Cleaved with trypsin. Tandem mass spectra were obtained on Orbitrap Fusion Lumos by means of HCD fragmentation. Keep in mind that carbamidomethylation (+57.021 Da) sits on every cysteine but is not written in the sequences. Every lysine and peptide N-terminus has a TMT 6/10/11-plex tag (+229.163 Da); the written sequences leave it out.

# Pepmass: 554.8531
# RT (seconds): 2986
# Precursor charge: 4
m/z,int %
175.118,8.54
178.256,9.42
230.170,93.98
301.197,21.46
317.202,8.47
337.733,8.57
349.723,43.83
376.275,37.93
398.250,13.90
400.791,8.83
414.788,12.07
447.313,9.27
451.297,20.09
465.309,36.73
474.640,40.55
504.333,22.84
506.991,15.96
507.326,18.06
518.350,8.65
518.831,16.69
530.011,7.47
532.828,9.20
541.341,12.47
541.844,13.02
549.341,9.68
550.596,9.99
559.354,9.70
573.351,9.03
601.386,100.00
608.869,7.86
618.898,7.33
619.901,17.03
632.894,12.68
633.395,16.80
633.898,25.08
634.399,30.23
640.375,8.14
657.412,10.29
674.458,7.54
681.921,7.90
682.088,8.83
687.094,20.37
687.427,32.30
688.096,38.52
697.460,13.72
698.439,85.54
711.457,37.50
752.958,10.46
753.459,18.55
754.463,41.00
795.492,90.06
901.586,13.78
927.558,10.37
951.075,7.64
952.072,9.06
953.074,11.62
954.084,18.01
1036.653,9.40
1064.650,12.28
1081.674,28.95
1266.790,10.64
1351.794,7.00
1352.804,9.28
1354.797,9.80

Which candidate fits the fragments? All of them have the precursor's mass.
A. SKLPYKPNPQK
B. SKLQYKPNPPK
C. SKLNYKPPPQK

SKLNYKPPPQK, choice C. b and y ions that find a matching peak: 7 for A, 4 for B and 18 for C.

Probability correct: 0.99
Fragment annotation: 601.386: y3+, 230.170: tag ion, 795.492: y5+, 698.439: y4+, 349.723: y4++, 474.640: b6+++, 376.275: y1+, 711.457: b6++, 504.333: y2+, 301.197: y3++, 451.297: b4++, 507.326: b7+++ isotope, 506.991: b7+++, 398.250: y5++, 901.586: b4+, 1064.650: b5+, 550.596: p-NH3++++, 1036.653: a5+, 532.828: b5++, 337.733: b2++, 317.202: b1+, 674.458: b2+